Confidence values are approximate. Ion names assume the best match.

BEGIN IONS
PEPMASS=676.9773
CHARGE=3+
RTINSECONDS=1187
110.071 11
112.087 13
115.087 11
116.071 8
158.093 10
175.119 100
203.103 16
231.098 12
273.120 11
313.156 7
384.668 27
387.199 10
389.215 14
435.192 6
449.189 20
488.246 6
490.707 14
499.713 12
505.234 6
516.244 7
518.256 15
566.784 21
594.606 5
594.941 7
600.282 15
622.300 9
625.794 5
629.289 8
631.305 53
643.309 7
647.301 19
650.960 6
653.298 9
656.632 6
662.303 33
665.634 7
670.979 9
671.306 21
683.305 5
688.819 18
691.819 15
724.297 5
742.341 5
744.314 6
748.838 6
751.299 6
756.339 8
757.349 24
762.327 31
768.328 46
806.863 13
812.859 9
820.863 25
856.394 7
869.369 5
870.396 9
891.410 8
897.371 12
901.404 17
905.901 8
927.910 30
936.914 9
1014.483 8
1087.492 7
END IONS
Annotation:
m/z 175.119: y1
m/z 389.215: y3
m/z 518.256: y4
m/z 647.301: y5
m/z 762.327: y6
m/z 566.784: y9++
m/z 631.305: y10++
m/z 688.819: y11++
m/z 757.349: y12++
m/z 600.282: y14+++
m/z 231.098: b2
m/z 387.199: b3
m/z 516.244: b4
m/z 653.298: b5
m/z 768.328: b6
m/z 384.668: b6++
m/z 897.371: b7
m/z 449.189: b7++
m/z 499.713: b8++
m/z 691.819: b11++
m/z 756.339: b12++
m/z 820.863: b13++
m/z 870.396: b14++
m/z 927.910: b15++
m/z 158.093: y1-NH3
m/z 273.120: y2-NH3
m/z 629.289: y5-H2O
m/z 744.314: y6-H2O
m/z 901.404: y7-NH3
m/z 1014.483: y8-NH3
m/z 622.300: y10-H2O++
m/z 748.838: y12-NH3++
m/z 812.859: y13-H2O++
m/z 891.410: y14-NH3++
m/z 751.299: b6-NH3
m/z 490.707: b8-H2O++
m/z 625.794: b10-NH3++
m/z 683.305: b11-NH3++
m/z 203.103: a2
m/z 488.246: a4
m/z 670.979: parent-H2O+++
m/z 671.306: parent-NH3+++
m/z 110.071: imm H
m/z 112.087: imm R-NH3
Peptide: TEREHDETLRDEEVDR (prob. 99%)
Modified residues: none
Theoretical neutral mass: 2027.9144 Da
Neutral mass: 2027.910 Da

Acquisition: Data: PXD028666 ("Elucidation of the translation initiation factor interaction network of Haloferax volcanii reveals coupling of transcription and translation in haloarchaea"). Sampled organism(s): Haloferax volcanii. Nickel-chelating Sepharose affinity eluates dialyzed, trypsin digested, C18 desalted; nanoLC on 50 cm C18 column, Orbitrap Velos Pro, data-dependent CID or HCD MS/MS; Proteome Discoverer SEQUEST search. Experimental condition: material: cytoplasmic extract, nickel affinity eluate; extract: His6-tag co-affinity isolation, tryptic digest. The protease used was trypsin. These are HCD spectra acquired on LTQ Orbitrap Velos.